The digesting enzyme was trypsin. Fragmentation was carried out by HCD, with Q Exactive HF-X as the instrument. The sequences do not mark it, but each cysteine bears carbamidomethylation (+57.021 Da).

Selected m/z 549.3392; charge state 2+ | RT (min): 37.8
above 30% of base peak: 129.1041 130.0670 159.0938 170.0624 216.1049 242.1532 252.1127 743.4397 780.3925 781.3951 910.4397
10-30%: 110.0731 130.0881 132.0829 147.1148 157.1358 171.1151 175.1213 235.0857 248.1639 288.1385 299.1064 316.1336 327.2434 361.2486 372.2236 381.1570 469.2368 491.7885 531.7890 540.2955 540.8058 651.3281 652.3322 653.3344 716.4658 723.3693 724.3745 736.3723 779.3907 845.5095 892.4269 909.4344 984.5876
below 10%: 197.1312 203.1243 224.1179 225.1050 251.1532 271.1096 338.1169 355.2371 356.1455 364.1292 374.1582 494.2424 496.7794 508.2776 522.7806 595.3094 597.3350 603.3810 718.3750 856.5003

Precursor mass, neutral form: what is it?
The calculation (m/z − 1.00728) × 2 returns 1096.664 Da.

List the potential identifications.
LGAIPEELKK [99%]

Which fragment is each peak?
mz,ion
129.1041,y1-H2O
130.0881,y1-NH3
147.1148,y1
171.1151,b2
242.1532,b3
327.2434,a4
355.2371,b4
372.2236,y6²⁺
469.2368,internal IPEE
597.3350,internal PEELK
743.4397,y6
984.5876,y9
Another precursor seems to contribute: NHEIIELTK (2+), giving y2 248.1639, b2 252.1127, y3 361.2486, b3 381.1570, b4 494.2424, y5 603.3810, y6 716.4658, b6 736.3723, y7 845.5095